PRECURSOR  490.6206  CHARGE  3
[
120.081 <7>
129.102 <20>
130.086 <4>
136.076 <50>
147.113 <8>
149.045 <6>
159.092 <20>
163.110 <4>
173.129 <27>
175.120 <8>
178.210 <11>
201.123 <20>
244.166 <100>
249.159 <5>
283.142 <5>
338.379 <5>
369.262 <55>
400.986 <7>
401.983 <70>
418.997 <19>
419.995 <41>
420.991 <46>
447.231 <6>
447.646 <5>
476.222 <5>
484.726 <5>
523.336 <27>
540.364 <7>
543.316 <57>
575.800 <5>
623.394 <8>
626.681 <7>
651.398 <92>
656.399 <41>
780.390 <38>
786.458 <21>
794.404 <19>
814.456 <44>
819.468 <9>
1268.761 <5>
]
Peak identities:
  129.102 y1-H2O
  130.086 y1-NH3
  136.076 imm(Y)
  147.113 y1
  244.166 y2
  283.142 PGQ internal
  369.262 b3
  523.336 b5
  543.316 y5
  651.398 b6
  656.399 y6
  786.458 a7
  814.456 b7
  819.468 y7
Proposed sequence: RIVPGQYLAIDPK - confident
PTMs: none | Matched intensity: 57% | Cleavages seen: 7 of 12 | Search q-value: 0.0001 | Observed mass: 1468.840 Da | Residues the ladder does not order: R1-V3, P4-G5, A9-D11

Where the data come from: Organisms in this study: Spodoptera frugiperda and Trichoplusia ni. Sample conditions: strain: High Five; material: cells; extract: tryptic peptides, high pH reversed-phase prefractionated; method: MaxQuant Andromeda peak list, HCD FTMS. The enzyme used for digestion was trypsin. The peak lists were processed by MaxQuant, which moves fragments of known charge to their 1+ m/z.